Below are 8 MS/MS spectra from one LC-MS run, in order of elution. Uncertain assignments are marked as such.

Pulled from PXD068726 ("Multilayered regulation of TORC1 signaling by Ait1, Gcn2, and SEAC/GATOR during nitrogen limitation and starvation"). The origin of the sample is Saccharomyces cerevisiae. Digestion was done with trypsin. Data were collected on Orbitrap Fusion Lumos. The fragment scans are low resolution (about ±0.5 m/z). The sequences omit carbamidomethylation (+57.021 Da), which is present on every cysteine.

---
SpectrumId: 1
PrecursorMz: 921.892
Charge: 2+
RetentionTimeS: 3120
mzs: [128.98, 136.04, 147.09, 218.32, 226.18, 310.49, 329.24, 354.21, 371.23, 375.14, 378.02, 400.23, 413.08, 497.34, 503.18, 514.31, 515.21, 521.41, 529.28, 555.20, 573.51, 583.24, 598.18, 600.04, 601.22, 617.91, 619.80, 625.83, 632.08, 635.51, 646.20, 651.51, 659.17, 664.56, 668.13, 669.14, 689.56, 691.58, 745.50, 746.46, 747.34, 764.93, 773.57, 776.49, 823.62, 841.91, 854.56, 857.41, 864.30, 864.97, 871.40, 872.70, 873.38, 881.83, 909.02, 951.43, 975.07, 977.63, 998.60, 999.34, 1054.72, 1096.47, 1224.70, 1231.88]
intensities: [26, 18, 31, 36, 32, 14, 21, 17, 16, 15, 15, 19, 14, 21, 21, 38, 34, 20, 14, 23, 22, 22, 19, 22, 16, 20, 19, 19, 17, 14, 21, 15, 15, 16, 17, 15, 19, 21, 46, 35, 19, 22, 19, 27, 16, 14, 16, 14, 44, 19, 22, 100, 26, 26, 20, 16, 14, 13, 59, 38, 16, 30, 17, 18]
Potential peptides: {"RELDS[+79.9663]GDDQPQSSEAK via the M+1 peak": "85%"}
Calculated mass: 1840.7476 Da
Bond coverage: 5 of 15
Protein's organism: Saccharomyces cerevisiae
Order not shown by the fragments: R1-D4, S5-Q9, P10-Q11, S12-E14
Peak identities: 147.09 -> y(1), 218.32 -> y(2), 521.41 -> y(5), 746.46 -> y(7), 514.31 -> b(4), 1096.47 -> b(9), 329.24 -> y(3)-H2O, 497.34 -> b(4)-NH3, 951.43 -> b(8)-NH3, 998.60 -> b(9)-H3PO4, 371.23 -> a(3), 872.70 -> precursor-H3PO4 2+, 747.34 -> y(7) iso1

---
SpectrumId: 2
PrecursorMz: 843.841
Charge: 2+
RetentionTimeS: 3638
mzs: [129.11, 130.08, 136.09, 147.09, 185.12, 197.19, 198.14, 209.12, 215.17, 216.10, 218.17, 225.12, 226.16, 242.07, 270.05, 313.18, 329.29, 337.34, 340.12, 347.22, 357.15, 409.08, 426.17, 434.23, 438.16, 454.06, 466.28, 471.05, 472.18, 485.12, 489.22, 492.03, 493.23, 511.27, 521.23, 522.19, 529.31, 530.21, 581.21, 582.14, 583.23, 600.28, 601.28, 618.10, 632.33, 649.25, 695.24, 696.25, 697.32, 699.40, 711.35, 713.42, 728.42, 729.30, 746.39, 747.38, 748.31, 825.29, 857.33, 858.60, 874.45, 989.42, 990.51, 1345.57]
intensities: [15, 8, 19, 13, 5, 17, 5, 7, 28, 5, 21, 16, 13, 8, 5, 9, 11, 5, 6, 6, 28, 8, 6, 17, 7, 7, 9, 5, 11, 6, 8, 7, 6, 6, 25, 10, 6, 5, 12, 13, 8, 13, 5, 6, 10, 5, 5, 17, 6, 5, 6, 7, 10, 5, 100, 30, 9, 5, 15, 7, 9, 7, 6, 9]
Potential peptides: {"ELDS[+79.9663]GDDQPQSSEAK via the M+1 peak": "99%"}
Calculated mass: 1684.6465 Da
Bond coverage: 11 of 14
Protein's organism: Saccharomyces cerevisiae
Order not shown by the fragments: E1-S4
Peak identities: 147.09 -> y(1), 218.17 -> y(2), 347.22 -> y(3), 434.23 -> y(4), 521.23 -> y(5), 649.25 -> y(6), 746.39 -> y(7), 874.45 -> y(8), 989.42 -> y(9), 581.21 -> y(11) 2+, 582.14 -> b(5), 129.11 -> y(1)-H2O, 632.33 -> y(6)-NH3, 728.42 -> y(7)-H2O, 857.33 -> y(8)-NH3, 1345.57 -> y(13)-H3PO4, 225.12 -> b(2)-H2O, 340.12 -> b(3)-H2O, 215.17 -> a(2), 522.19 -> y(5) iso1, 747.38 -> y(7) iso1, 990.51 -> y(9) iso1

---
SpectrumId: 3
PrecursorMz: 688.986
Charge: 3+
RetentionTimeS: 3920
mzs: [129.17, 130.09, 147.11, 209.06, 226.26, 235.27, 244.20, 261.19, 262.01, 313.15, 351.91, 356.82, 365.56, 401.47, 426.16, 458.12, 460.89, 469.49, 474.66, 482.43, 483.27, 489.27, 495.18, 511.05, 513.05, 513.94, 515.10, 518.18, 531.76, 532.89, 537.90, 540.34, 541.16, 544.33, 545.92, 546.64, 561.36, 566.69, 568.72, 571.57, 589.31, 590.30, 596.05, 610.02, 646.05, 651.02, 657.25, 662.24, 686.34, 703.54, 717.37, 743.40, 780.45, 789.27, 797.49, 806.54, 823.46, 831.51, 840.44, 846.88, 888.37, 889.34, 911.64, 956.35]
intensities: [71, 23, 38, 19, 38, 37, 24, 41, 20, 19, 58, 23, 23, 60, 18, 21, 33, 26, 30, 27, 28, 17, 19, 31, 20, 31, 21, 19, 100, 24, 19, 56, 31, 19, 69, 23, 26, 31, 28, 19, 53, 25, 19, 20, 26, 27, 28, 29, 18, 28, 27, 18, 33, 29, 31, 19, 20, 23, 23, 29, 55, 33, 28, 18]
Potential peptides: {"RRSSY[+79.9663]AFNN[+0.9840]GNGATNLNK": "50%", "RRSSY[+79.9663]AFNNGN[+0.9840]GATNLNK": "35%"}
Protein's organism: Saccharomyces cerevisiae
Peak identities, assuming the first: 147.11 -> y(1), 261.19 -> y(2), 589.31 -> y(5), 717.37 -> y(7), 831.51 -> y(8), 888.37 -> y(9), 313.15 -> b(2), 365.56 -> b(5) 2+, 401.47 -> b(6) 2+, 474.66 -> b(7) 2+, 531.76 -> b(8) 2+, 703.54 -> b(12) 2+, 789.27 -> b(14) 2+, 129.17 -> a(1) or y(1)-H2O, 244.20 -> b(4) 2+ or y(2)-NH3, 590.30 -> y(5) iso1, 889.34 -> y(9) iso1

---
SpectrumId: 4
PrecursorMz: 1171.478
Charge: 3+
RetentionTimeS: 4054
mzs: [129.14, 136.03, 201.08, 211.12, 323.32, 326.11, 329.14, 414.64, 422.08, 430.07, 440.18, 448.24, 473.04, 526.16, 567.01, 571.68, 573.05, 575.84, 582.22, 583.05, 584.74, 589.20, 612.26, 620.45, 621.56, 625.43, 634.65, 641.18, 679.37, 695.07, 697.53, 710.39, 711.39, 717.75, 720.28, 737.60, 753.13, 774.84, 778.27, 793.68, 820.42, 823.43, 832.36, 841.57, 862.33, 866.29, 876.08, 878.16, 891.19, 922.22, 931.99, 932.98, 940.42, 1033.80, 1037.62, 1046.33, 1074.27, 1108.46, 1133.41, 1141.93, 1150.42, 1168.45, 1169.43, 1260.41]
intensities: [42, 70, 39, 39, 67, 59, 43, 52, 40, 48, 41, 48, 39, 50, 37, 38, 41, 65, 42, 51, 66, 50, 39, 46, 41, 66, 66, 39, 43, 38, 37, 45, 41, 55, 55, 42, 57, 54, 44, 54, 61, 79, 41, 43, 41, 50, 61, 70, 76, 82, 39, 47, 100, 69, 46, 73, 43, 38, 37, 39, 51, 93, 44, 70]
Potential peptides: {"EVDEHSNENNVATLNNEEDGGS[+79.9663]AGEEKDEGDK via the M+1 peak": "75%", "EVDEHSNENNVAT[+79.9663]LNNEEDGGSAGEEKDEGDK via the M+1 peak": "5%"}
The site of the modification is ambiguous.
Protein's organism: Saccharomyces cerevisiae
Peak identities, assuming the first: 448.24 -> y(4), 820.42 -> y(7), 866.29 -> y(16) 2+, 940.42 -> b(8), 1168.45 -> b(10), 584.74 -> b(10) 2+, 891.19 -> b(16) 2+, 129.14 -> y(1)-H2O, 201.08 -> a(2), 1169.43 -> b(10) iso1

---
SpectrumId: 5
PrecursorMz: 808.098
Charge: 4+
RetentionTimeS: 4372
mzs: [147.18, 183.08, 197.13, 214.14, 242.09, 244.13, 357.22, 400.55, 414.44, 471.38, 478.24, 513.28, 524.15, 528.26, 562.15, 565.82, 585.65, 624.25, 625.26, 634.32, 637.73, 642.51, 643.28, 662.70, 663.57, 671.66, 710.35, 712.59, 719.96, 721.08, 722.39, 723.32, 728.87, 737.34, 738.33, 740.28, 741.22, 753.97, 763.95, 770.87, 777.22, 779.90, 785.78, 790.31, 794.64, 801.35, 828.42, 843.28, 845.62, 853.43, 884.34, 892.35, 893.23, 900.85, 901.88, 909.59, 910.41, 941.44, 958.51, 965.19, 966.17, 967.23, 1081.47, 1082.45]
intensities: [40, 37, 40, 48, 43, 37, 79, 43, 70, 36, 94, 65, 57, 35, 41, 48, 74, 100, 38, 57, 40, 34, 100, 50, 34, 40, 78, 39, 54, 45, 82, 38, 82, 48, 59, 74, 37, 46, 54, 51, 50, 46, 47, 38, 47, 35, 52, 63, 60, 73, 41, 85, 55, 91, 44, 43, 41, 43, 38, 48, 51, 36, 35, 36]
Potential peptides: {"QLAHEEHINNDGDNDDENSNNIESS[+79.9663]PLK via the M+1 peak": "90%", "QLAHEEHINNDGDNDDENSNNIES[+79.9663]SPLK via the M+1 peak": "10%"}
The site of the modification is ambiguous.
Calculated mass: 3227.3277 Da
Bond coverage: 10 of 27
Protein's organism: Saccharomyces cerevisiae
Order not shown by the fragments: Q1-L2, A3-I8, N9-N14, E17-S19, E23-S24, P26-L27
Peak identities, assuming the first: 147.18 -> y(1), 357.22 -> y(3), 524.15 -> y(4), 740.28 -> y(6), 853.43 -> y(7), 1081.47 -> y(9), 242.09 -> b(2), 958.51 -> b(8), 794.64 -> b(14) 2+, 909.59 -> b(16) 2+, 513.28 -> y(5)-H3PO4, 214.14 -> a(2), 741.22 -> y(6) iso1

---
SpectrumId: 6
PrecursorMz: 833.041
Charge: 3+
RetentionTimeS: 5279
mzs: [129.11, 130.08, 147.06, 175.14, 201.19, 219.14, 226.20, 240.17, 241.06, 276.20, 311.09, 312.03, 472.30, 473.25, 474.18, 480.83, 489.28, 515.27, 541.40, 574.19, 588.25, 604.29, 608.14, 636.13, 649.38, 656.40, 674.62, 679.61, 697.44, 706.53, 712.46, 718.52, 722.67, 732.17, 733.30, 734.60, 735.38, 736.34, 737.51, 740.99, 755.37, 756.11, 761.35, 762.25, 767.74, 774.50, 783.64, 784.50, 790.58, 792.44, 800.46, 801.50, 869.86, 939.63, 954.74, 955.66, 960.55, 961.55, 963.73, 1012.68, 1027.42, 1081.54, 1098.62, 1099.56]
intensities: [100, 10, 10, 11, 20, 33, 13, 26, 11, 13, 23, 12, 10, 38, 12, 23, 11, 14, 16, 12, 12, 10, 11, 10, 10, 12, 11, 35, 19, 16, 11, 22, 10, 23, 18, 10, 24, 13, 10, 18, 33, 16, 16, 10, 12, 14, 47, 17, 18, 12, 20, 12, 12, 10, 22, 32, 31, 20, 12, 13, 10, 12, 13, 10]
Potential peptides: {"VFKNDESPST[+79.9663]PSS[+79.9663]PKFDQGLR via the M+1 peak": "50%", "VFKNDESPS[+79.9663]TPSS[+79.9663]PKFDQGLR via the M+1 peak": "20%", "VFKNDES[+79.9663]PSTPSS[+79.9663]PKFDQGLR via the M+1 peak": "20%"}
The site of the modification is ambiguous.
Protein's organism: Saccharomyces cerevisiae
Peak identities, assuming the first: 175.14 -> y(1), 473.25 -> y(4), 588.25 -> y(5), 735.38 -> y(6), 960.55 -> y(8), 480.83 -> y(8) 2+, 608.14 -> y(10) 2+, 656.40 -> y(11) 2+, 790.58 -> y(13) 2+, 489.28 -> b(4), 604.29 -> b(5), 963.73 -> b(17)-H3PO4 2+, 1027.42 -> b(18)-H3PO4 2+, 219.14 -> a(2), 1012.68 -> b(17) 2+ or y(18)-H3PO4 2+, 474.18 -> y(4) iso1, 736.34 -> y(6) iso1, 961.55 -> y(8) iso1

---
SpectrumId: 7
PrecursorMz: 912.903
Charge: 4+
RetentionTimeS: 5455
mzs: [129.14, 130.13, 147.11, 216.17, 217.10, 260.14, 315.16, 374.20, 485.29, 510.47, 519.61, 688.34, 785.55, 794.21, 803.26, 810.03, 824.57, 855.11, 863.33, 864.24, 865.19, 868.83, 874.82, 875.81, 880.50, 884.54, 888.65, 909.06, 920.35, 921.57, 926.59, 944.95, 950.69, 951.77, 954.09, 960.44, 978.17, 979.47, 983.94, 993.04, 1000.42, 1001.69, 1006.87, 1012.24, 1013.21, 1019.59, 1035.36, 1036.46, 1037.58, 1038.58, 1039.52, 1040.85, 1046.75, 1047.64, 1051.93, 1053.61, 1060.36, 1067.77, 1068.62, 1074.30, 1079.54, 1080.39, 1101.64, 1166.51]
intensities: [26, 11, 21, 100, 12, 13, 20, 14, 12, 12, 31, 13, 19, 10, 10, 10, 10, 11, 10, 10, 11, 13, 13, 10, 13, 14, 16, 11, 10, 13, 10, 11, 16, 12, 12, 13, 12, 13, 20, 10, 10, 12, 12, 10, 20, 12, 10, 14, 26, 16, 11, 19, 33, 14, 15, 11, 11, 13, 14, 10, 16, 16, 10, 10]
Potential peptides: {"TNVTSVLDDRSEHLS[+79.9663]S[+79.9663]HDVDNEPHDNSINIK via the M+1 peak": "15%", "TNVTS[+79.9663]VLDDRS[+79.9663]EHLSSHDVDNEPHDNSINIK via the M+1 peak": "10%", "TNVTS[+79.9663]VLDDRSEHLS[+79.9663]SHDVDNEPHDNSINIK via the M+1 peak": "10%", "TNVTSVLDDRS[+79.9663]EHLS[+79.9663]SHDVDNEPHDNSINIK via the M+1 peak": "10%"}
The site of the modification is ambiguous.
Peak identities, assuming the first: 147.11 -> y(1), 260.14 -> y(2), 374.20 -> y(3), 688.34 -> y(6), 1037.58 -> y(9), 519.61 -> y(9) 2+, 1040.85 -> y(17) 2+, 216.17 -> b(2), 315.16 -> b(3), 1101.64 -> b(10), 129.14 -> y(1)-H2O, 1068.62 -> b(18)-H2O 2+, 1038.58 -> y(9) iso1

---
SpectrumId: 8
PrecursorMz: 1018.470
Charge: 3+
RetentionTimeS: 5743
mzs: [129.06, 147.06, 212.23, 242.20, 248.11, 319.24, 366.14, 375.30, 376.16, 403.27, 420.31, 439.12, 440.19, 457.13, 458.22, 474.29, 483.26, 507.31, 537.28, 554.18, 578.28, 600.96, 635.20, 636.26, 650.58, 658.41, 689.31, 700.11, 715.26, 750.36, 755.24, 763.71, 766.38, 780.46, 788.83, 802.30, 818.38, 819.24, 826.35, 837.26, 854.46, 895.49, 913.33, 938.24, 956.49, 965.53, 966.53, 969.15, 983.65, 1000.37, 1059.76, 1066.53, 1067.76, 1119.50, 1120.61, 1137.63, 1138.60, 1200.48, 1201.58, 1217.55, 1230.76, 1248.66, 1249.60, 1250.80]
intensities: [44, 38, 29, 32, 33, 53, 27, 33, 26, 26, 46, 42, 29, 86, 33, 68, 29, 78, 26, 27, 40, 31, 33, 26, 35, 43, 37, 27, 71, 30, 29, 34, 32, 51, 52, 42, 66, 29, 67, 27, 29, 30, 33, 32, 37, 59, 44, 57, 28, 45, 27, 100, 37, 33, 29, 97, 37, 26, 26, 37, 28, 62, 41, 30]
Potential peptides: {"KGSSNPPSASSSNNNFLQATFS[+79.9663]NGASTATK via the M+1 peak": "95%"}
Calculated mass: 3051.3571 Da
Bond coverage: 16 of 29
Protein's organism: Saccharomyces cerevisiae
Order not shown by the fragments: K1-N5, P6-S8, L17-N23
Peak identities: 147.06 -> y(1), 248.11 -> y(2), 319.24 -> y(3), 420.31 -> y(4), 507.31 -> y(5), 578.28 -> y(6), 635.20 -> y(7), 983.65 -> y(18) 2+, 474.29 -> b(5), 755.24 -> b(8), 826.35 -> b(9), 913.33 -> b(10), 1000.37 -> b(11), 658.41 -> b(14) 2+, 715.26 -> b(15) 2+, 788.83 -> b(16) 2+, 129.06 -> y(1)-H2O, 403.27 -> y(4)-NH3, 818.38 -> y(9)-H3PO4, 965.53 -> y(10)-H3PO4, 483.26 -> y(10)-H3PO4 2+, 1066.53 -> y(11)-H3PO4, 1137.63 -> y(12)-H3PO4, 554.18 -> b(6)-NH3, 1200.48 -> b(23)-H2O 2+, 457.13 -> b(10) 2+ or b(5)-NH3, 819.24 -> y(9)-H3PO4 iso1, 966.53 -> y(10)-H3PO4 iso1, 1138.60 -> y(12)-H3PO4 iso1